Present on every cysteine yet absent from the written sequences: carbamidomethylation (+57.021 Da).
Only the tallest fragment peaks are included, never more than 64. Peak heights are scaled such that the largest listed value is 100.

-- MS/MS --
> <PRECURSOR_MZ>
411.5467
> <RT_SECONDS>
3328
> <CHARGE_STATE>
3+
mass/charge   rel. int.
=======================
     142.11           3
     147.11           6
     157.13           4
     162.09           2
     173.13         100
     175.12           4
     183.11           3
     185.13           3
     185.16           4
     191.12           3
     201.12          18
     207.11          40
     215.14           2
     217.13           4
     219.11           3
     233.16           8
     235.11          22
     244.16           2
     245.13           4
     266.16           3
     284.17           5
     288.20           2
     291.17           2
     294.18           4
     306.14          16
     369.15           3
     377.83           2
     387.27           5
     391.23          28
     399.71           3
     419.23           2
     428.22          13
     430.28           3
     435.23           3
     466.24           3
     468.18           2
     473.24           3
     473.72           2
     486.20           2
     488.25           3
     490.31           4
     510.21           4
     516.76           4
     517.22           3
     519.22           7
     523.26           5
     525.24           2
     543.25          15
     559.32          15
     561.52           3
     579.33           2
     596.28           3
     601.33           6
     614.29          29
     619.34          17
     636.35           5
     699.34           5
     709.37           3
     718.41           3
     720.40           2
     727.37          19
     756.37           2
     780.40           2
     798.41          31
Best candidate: SLSFALADGSHK
Confidence: 0.99
Alternatives: none in contention
Modified residues: none; Calculated monoisotopic mass: 1231.6197 Da; Matched intensity: 71%; Backbone bonds with an ion: 9 of 11; Organism: Homo sapiens; Neutral mass: 1231.618 Da; Residues whose order the peaks leave open: S1-L2, G9-S10
Fragment annotation: y1 (147.11), y2 (284.17), y4 (428.22), y5 (543.25), y6 (614.29), y7 (727.37), y8 (798.41), y8^2+ (399.71), y9^2+ (473.24), y10^2+ (516.76), b2 (201.12), b4 (435.23), b6 (619.34), y2-H2O (266.16), y5-H2O (525.24), y6-H2O (596.28), y8-H2O (780.40), b2-H2O (183.11), b5-H2O (488.25), b6-H2O (601.33), a2 (173.13), internal-AL-CO (157.13), internal-AL (185.13), internal-FA-CO (191.12), internal-SF-CO (207.11), internal-FA (219.11), internal-SF (235.11), internal-SFA (306.14), internal-LSFA (419.23)

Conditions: The biological material was derived from Homo sapiens. Fragmentation was carried out by HCD.